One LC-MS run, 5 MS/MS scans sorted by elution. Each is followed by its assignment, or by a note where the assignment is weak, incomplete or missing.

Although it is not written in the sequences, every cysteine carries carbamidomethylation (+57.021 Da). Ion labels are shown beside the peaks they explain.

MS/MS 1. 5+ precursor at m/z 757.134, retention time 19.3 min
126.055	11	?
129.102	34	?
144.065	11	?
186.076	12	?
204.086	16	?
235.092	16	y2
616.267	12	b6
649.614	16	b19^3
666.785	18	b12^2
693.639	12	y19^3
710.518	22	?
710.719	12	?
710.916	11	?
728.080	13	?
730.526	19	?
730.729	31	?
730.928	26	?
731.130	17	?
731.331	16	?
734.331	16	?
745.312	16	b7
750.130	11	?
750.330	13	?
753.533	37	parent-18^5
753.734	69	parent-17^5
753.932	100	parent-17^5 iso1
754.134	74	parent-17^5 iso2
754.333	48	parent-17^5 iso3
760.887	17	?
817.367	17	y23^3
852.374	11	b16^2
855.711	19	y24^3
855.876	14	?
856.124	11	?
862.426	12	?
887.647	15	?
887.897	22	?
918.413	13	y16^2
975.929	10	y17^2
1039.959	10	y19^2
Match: RADSGEEENTKN(deam)GGEKGADSGEEKEEGINREDKTD - 55% / RADSGEEEN(deam)TKNGGEKGADSGEEKEEGINREDKTD - 5%
The doubt is over which residue is modified.

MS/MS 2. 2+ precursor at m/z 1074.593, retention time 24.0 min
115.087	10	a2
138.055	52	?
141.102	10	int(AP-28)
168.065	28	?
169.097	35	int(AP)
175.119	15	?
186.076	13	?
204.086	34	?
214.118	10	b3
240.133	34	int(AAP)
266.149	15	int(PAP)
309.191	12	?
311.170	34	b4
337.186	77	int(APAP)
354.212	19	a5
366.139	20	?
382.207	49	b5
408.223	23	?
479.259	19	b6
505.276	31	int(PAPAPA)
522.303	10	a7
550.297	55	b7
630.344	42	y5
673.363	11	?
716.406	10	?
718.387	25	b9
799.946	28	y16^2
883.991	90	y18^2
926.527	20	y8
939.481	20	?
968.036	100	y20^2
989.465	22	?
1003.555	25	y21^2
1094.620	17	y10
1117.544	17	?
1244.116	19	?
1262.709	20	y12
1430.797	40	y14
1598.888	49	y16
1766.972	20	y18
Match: AAAPAPAPAPAPAPAPAKPKEEK - 99%

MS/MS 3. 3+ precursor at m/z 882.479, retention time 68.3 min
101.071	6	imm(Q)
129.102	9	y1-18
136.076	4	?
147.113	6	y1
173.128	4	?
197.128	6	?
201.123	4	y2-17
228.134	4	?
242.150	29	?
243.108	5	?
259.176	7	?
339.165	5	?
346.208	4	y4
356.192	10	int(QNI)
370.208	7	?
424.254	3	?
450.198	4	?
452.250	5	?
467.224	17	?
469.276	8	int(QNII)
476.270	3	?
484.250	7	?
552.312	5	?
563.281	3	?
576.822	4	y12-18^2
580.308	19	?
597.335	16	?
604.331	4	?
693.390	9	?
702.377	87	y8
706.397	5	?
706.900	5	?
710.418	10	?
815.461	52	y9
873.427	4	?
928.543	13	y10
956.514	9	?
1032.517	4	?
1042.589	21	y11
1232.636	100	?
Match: PSRKAWRDGRGAHQNIIPASTGAAK - 90%

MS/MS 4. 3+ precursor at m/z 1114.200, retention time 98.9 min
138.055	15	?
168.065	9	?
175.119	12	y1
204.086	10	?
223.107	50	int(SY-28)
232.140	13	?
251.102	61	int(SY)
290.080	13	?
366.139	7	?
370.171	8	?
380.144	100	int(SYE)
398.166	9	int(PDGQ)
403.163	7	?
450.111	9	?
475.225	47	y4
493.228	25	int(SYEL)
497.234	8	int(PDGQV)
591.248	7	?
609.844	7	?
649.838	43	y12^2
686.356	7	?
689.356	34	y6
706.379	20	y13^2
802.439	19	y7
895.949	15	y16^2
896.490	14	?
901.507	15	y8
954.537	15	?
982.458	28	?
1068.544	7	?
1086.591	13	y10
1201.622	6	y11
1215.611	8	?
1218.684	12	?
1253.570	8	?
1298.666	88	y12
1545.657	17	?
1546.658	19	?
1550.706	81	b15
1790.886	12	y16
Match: EQEMATAASSSSLEKSYELPDGQVITIGNER - 90%

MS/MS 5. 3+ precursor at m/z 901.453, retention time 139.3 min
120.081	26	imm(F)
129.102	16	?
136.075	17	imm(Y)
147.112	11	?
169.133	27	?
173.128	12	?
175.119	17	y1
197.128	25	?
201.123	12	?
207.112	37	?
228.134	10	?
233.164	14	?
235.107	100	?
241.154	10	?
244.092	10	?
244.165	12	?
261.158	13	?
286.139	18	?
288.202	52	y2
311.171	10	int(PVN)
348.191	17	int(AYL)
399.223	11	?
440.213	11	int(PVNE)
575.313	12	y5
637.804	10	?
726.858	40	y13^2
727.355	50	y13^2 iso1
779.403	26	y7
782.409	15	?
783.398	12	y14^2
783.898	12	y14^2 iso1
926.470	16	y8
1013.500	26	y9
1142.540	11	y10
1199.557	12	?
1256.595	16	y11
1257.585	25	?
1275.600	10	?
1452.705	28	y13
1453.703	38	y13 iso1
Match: (carb)-GTPMFVVKAYLPVNESFGFTADLR - 90%

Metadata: Species: Homo sapiens. Experimental condition: method: strong cation exchange fractionation; extract: strong cation exchange peptide fraction; fraction: SCX fraction 4. The experiment used HCD for fragmentation.